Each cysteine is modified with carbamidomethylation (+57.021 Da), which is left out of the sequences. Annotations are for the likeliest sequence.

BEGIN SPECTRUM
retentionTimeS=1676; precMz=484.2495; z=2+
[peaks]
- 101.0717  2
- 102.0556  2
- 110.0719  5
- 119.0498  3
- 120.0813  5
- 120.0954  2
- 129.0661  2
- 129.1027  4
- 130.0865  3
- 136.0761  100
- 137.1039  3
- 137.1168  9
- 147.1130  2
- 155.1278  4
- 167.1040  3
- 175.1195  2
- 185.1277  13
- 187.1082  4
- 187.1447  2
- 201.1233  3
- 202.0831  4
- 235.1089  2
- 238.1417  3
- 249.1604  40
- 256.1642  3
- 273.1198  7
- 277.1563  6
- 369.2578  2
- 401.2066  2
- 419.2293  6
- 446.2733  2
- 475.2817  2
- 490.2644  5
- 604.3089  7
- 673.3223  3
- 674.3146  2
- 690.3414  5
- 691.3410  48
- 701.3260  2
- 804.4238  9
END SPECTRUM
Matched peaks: Imm-Y = 136.08, y1 = 185.13, int. LS = 201.12, int. SN = 202.08, int. AY = 235.11, a2 = 249.16, y2 = 256.16, int. SNA = 273.12, b2 = 277.16, y3 = 419.23, y4 = 490.26, y5 = 604.31, y6-18 = 673.32, y6-17 = 674.31, y6 = 691.34, y7 = 804.42
Candidate peptides: {"YLSNAYAR(+10.01)": "99%"}
PTMs: a heavy SILAC label on R8
Calculated monoisotopic mass: 966.4798 Da
Share of listed intensity explained: 77%
Backbone bonds with an ion: 7 of 7
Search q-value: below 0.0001
From protein: Chloride intracellular channel protein 1 (CLIC1, O00299)
Precursor neutral mass: 966.484 Da

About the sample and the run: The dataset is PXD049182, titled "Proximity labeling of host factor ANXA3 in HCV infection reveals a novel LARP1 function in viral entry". Digestion enzyme: trypsin. Fragmentation by HCD; spectra measured on Q Exactive.